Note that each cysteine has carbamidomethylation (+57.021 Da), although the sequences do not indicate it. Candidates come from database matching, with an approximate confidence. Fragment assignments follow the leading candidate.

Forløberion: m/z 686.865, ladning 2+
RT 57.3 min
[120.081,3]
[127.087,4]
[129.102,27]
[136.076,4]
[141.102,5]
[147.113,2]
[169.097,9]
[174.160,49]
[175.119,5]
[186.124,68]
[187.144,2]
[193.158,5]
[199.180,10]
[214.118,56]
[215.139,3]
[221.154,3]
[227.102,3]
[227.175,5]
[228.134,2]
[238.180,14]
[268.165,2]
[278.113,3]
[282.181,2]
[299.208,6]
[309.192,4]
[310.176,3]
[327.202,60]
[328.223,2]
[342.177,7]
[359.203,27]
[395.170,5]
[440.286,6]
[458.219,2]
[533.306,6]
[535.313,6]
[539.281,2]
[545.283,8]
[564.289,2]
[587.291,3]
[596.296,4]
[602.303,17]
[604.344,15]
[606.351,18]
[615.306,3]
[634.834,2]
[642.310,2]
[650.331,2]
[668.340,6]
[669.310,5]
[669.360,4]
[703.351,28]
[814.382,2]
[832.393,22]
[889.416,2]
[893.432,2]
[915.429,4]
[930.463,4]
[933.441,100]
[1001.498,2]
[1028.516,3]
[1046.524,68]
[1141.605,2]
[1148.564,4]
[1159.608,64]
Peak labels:
175.12: y1 +R
359.20: y3 +PS
545.28: y4 +W
602.30: y5 +G
703.35: y6 +T
832.39: y7 +E
933.44: y8 +T
1046.52: y9 +I
1159.61: y10 +L
214.12: b2 +NV
327.20: b3 +L
440.29: b4 +I
342.18: y3-NH3
814.38: y7-H2O
915.43: y8-H2O
458.22: y8-H2O²⁺
1028.52: y9-H2O
1141.61: y10-H2O
309.19: b3-H2O
310.18: b3-NH3
186.12: a2
299.21: a3
187.14: IT-CO internal
199.18: LI-CO internal
215.14: IT internal
227.18: LI internal
328.22: LIT internal
Match: NVLITETGWPSR
Chance of being right: 0.99
Modified residues: none; Molecular formula: C61H97N17O19; Theoretical neutral mass: 1371.7147 Da; Intensity explained: 71%; Cleavages seen: 9 of 11; Measured neutral mass: 1371.715 Da

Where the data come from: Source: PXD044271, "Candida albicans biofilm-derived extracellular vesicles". The origin of the sample is Candida albicans. Experimental condition: strain: SC5314; material: biofilm-derived extracellular vesicles; medium: RPMI 1640 with HEPES; time: 48 h biofilm growth. For digestion, trypsin was used. Run on Q Exactive HF.